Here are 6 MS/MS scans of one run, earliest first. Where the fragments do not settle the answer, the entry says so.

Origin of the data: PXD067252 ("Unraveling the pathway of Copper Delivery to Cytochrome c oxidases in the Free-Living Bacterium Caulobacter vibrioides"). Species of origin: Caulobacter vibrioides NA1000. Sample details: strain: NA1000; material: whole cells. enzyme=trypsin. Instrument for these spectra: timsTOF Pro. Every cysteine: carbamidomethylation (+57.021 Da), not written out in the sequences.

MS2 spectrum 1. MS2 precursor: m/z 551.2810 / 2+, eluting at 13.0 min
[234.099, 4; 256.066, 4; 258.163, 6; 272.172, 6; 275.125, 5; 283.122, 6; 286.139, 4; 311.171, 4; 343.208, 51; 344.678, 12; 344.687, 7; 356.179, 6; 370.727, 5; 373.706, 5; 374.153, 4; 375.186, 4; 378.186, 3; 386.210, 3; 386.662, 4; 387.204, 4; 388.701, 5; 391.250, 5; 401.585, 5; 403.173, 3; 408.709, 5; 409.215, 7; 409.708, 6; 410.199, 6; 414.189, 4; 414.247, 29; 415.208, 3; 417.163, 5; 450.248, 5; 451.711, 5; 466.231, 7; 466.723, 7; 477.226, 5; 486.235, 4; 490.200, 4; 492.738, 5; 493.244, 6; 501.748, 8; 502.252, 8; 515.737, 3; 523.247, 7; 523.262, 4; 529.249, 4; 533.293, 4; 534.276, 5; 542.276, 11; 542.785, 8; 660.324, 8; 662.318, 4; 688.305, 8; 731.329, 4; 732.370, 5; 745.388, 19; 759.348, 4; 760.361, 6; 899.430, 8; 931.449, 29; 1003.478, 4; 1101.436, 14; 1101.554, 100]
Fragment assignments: 343.208 is y3+, 414.247 is y4+, 344.687 is y6++, 745.388 is y7+, 408.709 is y8++, 931.449 is y9+, 466.231 is y9++, 501.748 is y10++, 286.139 is b3+, 688.305 is b7+, 759.348 is b8+, 534.276 is y5-NH3+, 492.738 is y10-H2O++, 660.324 is a7+, 542.276 is p-H2O++, 1101.554 is p+, 493.244 is y10-H2O++ 13C, 502.252 is y10++ 13C
ID: VADAGHHAPAR
Match confidence: almost certain, 99%
Modifications: none | Bonds covered: 7 of 10 | Measured neutral mass: 1100.547 Da

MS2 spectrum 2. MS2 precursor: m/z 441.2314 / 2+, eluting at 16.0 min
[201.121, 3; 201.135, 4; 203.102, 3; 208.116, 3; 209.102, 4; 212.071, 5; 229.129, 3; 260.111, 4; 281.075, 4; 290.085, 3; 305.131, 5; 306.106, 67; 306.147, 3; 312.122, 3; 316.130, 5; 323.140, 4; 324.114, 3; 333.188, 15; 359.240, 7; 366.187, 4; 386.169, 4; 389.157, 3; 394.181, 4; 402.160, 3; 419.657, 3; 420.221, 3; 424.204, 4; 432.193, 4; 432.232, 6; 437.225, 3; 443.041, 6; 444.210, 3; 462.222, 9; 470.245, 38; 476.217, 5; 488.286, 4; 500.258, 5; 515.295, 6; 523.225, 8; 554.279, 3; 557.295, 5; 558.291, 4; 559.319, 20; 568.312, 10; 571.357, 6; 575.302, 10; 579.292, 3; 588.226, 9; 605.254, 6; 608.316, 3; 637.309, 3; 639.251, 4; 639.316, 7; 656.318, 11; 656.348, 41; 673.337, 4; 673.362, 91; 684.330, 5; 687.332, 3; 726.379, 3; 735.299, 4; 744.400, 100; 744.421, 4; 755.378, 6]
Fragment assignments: 359.240 is y3+, 488.286 is y4+, 559.319 is y5+, 673.362 is y6+, 744.400 is y7+, 209.102 is b2+, 394.181 is b4+, 523.225 is b5+, 229.129 is y2-NH3+, 726.379 is y7-H2O+, 305.131 is b3-H2O+, 366.187 is a4+, 432.232 is p-H2O++, 386.169 is int(ANAE)
ID: HANAEIAR
Match confidence: almost certain, 99%
Modifications: none | Bonds covered: 5 of 7 | Measured neutral mass: 880.448 Da

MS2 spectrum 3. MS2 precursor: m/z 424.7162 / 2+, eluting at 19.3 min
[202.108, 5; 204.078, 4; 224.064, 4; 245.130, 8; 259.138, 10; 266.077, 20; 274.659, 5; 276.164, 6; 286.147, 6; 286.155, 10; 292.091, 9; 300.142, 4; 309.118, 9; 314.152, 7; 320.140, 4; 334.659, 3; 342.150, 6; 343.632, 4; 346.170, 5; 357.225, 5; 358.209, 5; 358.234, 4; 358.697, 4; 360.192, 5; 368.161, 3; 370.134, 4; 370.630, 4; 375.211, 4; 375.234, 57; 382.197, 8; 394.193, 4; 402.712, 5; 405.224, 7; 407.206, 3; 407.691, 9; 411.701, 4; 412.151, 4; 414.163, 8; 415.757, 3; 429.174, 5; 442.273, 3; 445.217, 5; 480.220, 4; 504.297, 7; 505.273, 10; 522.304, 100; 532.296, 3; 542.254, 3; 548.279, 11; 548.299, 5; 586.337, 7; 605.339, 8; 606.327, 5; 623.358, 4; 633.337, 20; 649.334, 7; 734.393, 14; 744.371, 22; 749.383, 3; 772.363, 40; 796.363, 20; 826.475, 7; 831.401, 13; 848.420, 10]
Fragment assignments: 276.164 is y2+, 375.234 is y3+, 522.304 is y4+, 623.358 is y5+, 734.393 is y6+, 259.138 is y2-NH3+, 357.225 is y3-H2O+, 358.209 is y3-NH3+, 504.297 is y4-H2O+, 505.273 is y4-NH3+, 605.339 is y5-H2O+, 606.327 is y5-NH3+, 309.118 is b3-H2O+
ID: NE[-18.0106]TFVTR
Match confidence: more likely than not, 70%
Alternative assignments: NET[-18.0106]FVTR (less likely, 20%)
The fragments leave the site open.
Measured neutral mass: 847.418 Da

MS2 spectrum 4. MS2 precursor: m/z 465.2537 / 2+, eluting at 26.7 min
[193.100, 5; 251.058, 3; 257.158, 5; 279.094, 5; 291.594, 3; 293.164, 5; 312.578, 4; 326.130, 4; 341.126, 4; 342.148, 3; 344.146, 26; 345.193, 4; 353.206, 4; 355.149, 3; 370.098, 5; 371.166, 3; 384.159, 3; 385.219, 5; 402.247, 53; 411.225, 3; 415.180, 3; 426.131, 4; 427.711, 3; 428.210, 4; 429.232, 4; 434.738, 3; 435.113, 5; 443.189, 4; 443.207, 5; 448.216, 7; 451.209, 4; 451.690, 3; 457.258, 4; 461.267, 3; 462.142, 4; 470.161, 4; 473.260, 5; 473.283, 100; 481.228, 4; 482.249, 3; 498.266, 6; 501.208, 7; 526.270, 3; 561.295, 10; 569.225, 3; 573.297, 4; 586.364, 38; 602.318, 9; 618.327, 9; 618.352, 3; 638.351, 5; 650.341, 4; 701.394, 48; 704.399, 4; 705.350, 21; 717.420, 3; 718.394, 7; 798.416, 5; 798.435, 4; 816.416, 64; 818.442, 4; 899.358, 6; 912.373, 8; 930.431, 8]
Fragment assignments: 402.247 is y4+, 473.283 is y5+, 586.364 is y6+, 701.394 is y7+, 816.416 is y8+, 344.146 is b3+, 257.158 is y2-NH3+, 385.219 is y4-NH3+, 798.416 is y8-H2O+, 415.180 is int(DDLA)
ID: LDDLAGAVR
Match confidence: almost certain, 99%
Modifications: none | Bonds covered: 5 of 8 | Measured neutral mass: 928.493 Da

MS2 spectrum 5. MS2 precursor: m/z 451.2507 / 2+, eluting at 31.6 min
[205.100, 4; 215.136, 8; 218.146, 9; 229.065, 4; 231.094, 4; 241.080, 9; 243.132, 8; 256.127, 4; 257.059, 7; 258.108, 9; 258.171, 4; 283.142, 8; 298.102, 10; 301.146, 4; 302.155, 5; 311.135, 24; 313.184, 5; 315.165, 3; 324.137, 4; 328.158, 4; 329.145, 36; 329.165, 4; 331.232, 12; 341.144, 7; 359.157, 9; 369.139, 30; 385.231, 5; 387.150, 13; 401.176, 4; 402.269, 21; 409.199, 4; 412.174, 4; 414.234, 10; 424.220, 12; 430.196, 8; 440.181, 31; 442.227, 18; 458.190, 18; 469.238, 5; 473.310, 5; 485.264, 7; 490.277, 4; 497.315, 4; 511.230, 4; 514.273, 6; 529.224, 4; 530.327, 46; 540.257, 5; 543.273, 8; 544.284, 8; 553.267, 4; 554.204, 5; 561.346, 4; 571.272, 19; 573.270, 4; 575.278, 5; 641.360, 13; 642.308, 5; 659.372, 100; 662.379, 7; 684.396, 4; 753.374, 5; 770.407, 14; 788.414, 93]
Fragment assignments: 218.146 is y2+, 331.232 is y3+, 402.269 is y4+, 473.310 is y5+, 530.327 is y6+, 659.372 is y7+, 788.414 is y8+, 243.132 is b2+, 571.272 is b6+, 641.360 is y7-H2O+, 770.407 is y8-H2O+, 553.267 is b6-H2O+, 215.136 is a2+, 543.273 is a6+, 258.108 is int(EGA), 313.184 is int(GAAI), 329.145 is int(EGAA), 387.150 is int(EEGA)
ID: IEEGAAIAK
Match confidence: almost certain, 99%
Modifications: none | Bonds covered: 7 of 8 | Measured neutral mass: 900.487 Da

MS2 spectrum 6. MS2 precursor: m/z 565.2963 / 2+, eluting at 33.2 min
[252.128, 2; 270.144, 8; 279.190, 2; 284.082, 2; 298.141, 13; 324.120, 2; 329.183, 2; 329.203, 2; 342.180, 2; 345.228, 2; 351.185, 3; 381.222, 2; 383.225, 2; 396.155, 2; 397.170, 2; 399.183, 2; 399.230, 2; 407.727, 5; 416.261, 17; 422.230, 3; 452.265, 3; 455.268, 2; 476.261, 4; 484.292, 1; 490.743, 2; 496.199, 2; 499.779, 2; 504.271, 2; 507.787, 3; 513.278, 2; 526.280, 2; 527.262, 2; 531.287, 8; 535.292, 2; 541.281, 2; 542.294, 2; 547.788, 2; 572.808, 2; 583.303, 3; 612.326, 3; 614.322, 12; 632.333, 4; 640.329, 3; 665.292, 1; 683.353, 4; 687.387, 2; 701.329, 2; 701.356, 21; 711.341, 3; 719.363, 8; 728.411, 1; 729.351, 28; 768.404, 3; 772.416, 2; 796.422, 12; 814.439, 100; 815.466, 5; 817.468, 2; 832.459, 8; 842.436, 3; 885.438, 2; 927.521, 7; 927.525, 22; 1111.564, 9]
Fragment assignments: none
ID: no confident match
Measured neutral mass: 1128.578 Da